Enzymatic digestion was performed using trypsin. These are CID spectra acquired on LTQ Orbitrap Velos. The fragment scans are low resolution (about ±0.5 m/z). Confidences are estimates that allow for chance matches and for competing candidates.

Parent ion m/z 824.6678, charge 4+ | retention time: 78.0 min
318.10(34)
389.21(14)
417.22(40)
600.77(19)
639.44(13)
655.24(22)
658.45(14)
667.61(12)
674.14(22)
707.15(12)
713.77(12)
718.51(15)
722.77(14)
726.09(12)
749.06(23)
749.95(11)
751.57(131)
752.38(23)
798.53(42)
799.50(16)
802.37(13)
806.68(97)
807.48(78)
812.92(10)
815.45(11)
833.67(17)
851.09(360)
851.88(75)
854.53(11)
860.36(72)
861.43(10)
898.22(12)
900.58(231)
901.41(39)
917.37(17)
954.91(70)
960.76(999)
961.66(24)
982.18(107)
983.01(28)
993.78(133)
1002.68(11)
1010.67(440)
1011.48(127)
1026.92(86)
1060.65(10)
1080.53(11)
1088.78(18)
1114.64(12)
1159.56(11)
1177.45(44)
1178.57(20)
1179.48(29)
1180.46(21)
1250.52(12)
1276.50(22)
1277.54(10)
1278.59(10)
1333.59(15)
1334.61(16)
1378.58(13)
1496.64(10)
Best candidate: AFVVPGFTDADGVGYVAQGEGVLTVIEN[Deamidated]GEKR, medium
Peaks accounted for:
b3: 318.10
b4: 417.22
y18^3: 655.24
y19^3: 674.14
y14^2: 751.57
b16^2: 798.53
y16^2: 851.09
y25^3: 860.36
y17^2: 900.58
y28^3: 960.76
y18^2 or b20-18^2: 982.18
y29^3: 993.78
y19^2: 1010.67
y30^3: 1026.92
b12: 1177.45
b12+i: 1178.57
b13: 1276.50
b13+i: 1277.54